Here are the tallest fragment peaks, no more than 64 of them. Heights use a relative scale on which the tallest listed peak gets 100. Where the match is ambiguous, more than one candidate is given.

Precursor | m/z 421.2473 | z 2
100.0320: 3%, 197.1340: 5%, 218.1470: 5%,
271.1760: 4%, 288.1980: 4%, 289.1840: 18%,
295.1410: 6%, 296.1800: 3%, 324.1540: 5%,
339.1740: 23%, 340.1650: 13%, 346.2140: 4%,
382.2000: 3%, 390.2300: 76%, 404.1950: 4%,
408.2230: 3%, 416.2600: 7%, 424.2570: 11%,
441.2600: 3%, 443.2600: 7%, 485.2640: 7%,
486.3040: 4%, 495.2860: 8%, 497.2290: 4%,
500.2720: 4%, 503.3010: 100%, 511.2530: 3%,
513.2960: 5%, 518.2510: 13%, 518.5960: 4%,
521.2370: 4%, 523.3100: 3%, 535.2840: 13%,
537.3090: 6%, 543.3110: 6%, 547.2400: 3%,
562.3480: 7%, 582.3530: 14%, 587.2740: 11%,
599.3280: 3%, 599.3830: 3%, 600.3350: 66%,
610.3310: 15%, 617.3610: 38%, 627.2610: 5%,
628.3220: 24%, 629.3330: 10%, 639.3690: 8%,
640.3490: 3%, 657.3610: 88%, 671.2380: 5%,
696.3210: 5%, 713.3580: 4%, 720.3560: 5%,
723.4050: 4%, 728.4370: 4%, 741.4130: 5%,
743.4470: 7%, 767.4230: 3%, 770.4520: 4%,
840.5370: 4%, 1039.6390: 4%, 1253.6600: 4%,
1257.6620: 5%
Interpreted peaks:
mz,ion
288.20,y2 +LR
416.26,y3 +Q
503.30,y4 +S
600.34,y5 +P
657.36,y6 +G
770.45,y7 +L
271.18,y2-NH3
639.37,y6-H2O
640.35,y6-NH3
408.22,b5-H2O
Assignment: ALGPSQLR [very high]
PTMs: none; Theoretical neutral mass: 840.4818 Da; Precursor mass error: -2.0 ppm; Share of listed intensity explained: 38%; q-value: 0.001; From protein: Galactoside alpha-(1,2)-fucosyltransferase 2 (FUT2, Q10981); Location: 54-61; Protein's organism: Homo sapiens; Measured neutral mass: 840.480 Da; Order not fixed by the main ion series: L7-R8

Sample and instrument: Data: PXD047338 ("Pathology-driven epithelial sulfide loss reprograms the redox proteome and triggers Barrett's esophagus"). Taxonomy: Homo sapiens. The sample: material: esophageal biopsy. enzyme=trypsin. Measured on timsTOF Pro 2.